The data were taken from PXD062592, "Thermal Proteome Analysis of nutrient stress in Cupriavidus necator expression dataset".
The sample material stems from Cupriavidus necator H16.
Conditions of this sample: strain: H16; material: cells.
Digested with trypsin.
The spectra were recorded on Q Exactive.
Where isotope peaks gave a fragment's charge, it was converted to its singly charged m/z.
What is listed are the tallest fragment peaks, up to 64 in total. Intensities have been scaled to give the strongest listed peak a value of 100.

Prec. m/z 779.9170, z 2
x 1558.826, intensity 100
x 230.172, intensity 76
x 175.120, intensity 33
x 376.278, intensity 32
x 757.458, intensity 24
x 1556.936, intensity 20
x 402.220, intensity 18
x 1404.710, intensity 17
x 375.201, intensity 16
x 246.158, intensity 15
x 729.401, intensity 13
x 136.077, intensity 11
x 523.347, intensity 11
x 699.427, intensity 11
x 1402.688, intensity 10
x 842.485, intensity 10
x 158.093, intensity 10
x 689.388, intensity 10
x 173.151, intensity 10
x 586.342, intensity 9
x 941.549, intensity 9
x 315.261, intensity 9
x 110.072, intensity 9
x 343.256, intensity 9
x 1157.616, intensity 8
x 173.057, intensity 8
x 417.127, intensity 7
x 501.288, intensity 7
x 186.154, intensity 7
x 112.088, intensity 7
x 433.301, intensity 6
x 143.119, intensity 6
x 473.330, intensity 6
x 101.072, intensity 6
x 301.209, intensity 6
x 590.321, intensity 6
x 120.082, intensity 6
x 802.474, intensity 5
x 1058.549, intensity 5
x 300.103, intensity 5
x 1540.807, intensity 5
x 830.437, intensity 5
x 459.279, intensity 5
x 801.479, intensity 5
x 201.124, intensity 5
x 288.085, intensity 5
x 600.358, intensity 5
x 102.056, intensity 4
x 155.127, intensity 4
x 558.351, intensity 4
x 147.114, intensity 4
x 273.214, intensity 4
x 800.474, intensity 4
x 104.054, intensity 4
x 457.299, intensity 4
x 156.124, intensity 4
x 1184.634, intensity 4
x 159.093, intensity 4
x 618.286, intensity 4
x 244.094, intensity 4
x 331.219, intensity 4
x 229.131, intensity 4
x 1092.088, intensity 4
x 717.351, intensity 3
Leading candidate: [TMT6plex]-GN[Deamidated]VVELVAGDEAR - firm, 98%
Modifications: a TMT 6/10/11-plex tag on the N-terminus and deamidation on N2
Formula: C63[13C]4H112N17[15N]O24
Theoretical neutral mass: 1557.8201 Da
Precursor error: -0.4 ppm
Share of listed intensity explained: 52%
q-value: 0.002
Source protein: DUF5666 domain-containing protein (H16_A0496, Q0KEC5)
Measured neutral mass: 1557.819 Da
Fragment annotation:
x 1558.826, intensity 100, annotation p
x 230.172, intensity 76, annotation tag ion
x 175.120, intensity 33, annotation y1
x 376.278, intensity 32, annotation ?
x 757.458, intensity 24, annotation ?
x 1556.936, intensity 20, annotation ?
x 402.220, intensity 18, annotation b2
x 1404.710, intensity 17, annotation ?
x 375.201, intensity 16, annotation y3
x 246.158, intensity 15, annotation y2
x 729.401, intensity 13, annotation b5
x 136.077, intensity 11, annotation ?
x 523.347, intensity 11, annotation ?
x 699.427, intensity 11, annotation ?
x 1402.688, intensity 10, annotation ?
x 842.485, intensity 10, annotation b6
x 158.093, intensity 10, annotation y1-NH3
x 689.388, intensity 10, annotation ?
x 173.151, intensity 10, annotation ?
x 586.342, intensity 9, annotation ?
x 941.549, intensity 9, annotation b7
x 315.261, intensity 9, annotation ?
x 110.072, intensity 9, annotation ?
x 343.256, intensity 9, annotation ?
x 1157.616, intensity 8, annotation y11
x 173.057, intensity 8, annotation ?
x 417.127, intensity 7, annotation ?
x 501.288, intensity 7, annotation b3
x 186.154, intensity 7, annotation ?
x 112.088, intensity 7, annotation imm R-NH3
x 433.301, intensity 6, annotation ?
x 143.119, intensity 6, annotation ?
x 473.330, intensity 6, annotation ?
x 101.072, intensity 6, annotation ?
x 301.209, intensity 6, annotation ?
x 590.321, intensity 6, annotation ?
x 120.082, intensity 6, annotation ?
x 802.474, intensity 5, annotation ?
x 1058.549, intensity 5, annotation y10
x 300.103, intensity 5, annotation ?
x 1540.807, intensity 5, annotation ?
x 830.437, intensity 5, annotation y8
x 459.279, intensity 5, annotation ?
x 801.479, intensity 5, annotation ?
x 201.124, intensity 5, annotation ?
x 288.085, intensity 5, annotation ?
x 600.358, intensity 5, annotation b4
x 102.056, intensity 4, annotation imm E
x 155.127, intensity 4, annotation ?
x 558.351, intensity 4, annotation ?
x 147.114, intensity 4, annotation ?
x 273.214, intensity 4, annotation ?
x 800.474, intensity 4, annotation ?
x 104.054, intensity 4, annotation ?
x 457.299, intensity 4, annotation ?
x 156.124, intensity 4, annotation ?
x 1184.634, intensity 4, annotation b10
x 159.093, intensity 4, annotation ?
x 618.286, intensity 4, annotation y6
x 244.094, intensity 4, annotation int. AGD
x 331.219, intensity 4, annotation ?
x 229.131, intensity 4, annotation y2-NH3
x 1092.088, intensity 4, annotation ?
x 717.351, intensity 3, annotation y7